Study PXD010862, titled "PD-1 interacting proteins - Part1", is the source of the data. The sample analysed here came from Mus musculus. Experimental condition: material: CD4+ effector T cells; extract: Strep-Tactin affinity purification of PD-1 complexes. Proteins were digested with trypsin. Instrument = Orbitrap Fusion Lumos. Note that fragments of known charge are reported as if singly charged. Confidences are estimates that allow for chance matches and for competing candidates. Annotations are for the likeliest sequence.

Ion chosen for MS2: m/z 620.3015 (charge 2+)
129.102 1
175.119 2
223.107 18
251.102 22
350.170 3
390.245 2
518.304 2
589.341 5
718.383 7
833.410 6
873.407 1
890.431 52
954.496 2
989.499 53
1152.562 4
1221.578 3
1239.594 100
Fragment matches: 175.12 = y1+, 223.11 = a2+, 251.10 = b2+, 350.17 = b3+, 390.25 = y3+, 518.30 = y4+, 589.34 = y5+, 718.38 = y6+, 833.41 = y7+, 873.41 = y8-NH3+, 890.43 = y8+, 989.50 = y9+, 1152.56 = y10+, 1239.59 = precursor+
Candidate peptides: {"SYVGDEAQSKR": "almost certain"}
Calculated monoisotopic mass: 1238.5891 Da; Explained intensity: 98%; Cleavages seen: 9 of 10; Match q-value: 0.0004; Neutral mass: 1238.588 Da; Termini: one end was not made by the enzyme